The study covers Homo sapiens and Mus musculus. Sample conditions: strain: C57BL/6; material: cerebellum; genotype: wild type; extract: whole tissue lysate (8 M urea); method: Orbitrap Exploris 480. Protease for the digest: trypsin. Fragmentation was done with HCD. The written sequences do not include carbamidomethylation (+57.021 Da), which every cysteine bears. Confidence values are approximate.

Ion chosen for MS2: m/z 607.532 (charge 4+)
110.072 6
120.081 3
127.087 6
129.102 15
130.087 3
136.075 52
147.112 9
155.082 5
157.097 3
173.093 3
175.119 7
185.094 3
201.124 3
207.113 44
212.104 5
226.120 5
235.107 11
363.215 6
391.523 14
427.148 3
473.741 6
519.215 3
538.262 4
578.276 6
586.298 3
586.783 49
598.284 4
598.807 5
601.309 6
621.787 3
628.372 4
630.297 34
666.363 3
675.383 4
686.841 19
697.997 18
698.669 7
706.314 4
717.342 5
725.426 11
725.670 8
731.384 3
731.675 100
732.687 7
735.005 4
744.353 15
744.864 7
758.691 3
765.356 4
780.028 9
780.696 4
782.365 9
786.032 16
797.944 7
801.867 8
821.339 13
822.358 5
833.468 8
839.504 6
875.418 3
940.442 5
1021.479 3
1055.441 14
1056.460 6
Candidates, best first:
- AYTGREFDDLSPEQQRQACR: 99%
PTMs: only the fixed ones
Bonds covered: 11 of 19
Observed mass: 2426.099 Da
Order not fixed by the main ion series: G4-F7, Q14-C19
Fragment matches: 731.675: y18^3, 136.075: imm(Y), 586.783: y9^2, 207.113: a2, 630.297: y10^2, 686.841: y11^2, 697.997: y17^3, 786.032: y19^3, 744.353: y12^2, 391.523: y9^3, 1055.441: b9, 235.107: b2, 801.867: y13^2, 175.119: y1, 473.741: y7^2, 578.276: y9-NH3^2, 538.262: y8^2, 621.787: y10-NH3^2, 120.081: imm(F), 157.097: internal SP-CO, 185.094: internal SP, 519.215: b9-H2O^2, 201.124: internal LS